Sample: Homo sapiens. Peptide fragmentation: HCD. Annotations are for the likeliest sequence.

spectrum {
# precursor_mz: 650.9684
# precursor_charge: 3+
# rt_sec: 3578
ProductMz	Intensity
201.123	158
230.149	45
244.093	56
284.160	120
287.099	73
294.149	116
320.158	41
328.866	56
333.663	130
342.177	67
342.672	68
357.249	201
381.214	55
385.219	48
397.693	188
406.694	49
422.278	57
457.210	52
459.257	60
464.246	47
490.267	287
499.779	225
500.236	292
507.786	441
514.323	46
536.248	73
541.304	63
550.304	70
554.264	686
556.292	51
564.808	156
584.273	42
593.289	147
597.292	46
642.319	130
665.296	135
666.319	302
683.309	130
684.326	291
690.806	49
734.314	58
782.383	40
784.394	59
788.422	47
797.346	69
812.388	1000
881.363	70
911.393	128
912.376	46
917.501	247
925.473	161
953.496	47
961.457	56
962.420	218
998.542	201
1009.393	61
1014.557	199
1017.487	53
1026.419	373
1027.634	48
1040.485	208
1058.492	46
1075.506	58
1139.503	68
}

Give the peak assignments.
m/z 201.12: a2
m/z 230.15: y2-CH4SO
m/z 244.09: internal NE
m/z 294.15: y2
m/z 333.66: b6-H2O^2
m/z 342.67: b6^2
m/z 385.22: b3
m/z 397.69: b7-H2O^2
m/z 406.69: b7^2
m/z 457.21: y3
m/z 490.27: y4-CH4SO
m/z 554.26: y4
m/z 597.29: b5
m/z 665.30: y5-H2O
m/z 666.32: b6-H2O
m/z 683.31: y5
m/z 684.33: b6
m/z 690.81: b12-NH3^2
m/z 784.39: a7
m/z 797.35: y6
m/z 812.39: b7
m/z 911.39: y7
m/z 925.47: b8
m/z 962.42: y8-CH4SO
m/z 1009.39: y8-NH3
m/z 1026.42: y8
m/z 1040.49: b9
m/z 1075.51: y9-CH4SO
m/z 1139.50: y9

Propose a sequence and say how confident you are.
  DLRDPSQIDNNEPYM[Oxidation]K, probability 99%

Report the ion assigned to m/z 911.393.
m/z: 911.393 | Ion: y7 | Description: the last 7 residues (NNEPYMK), charge 1+

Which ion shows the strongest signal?
m/z 812.388, ion b7, the first 7 residues (DLRDPSQ), charge 1+.

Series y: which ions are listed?
y2, y3, y4, y5, y6, y7, y8 and y9.

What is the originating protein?
Eukaryotic translation initiation factor 3 subunit I (EIF3I, Q13347), residues 126 to 141.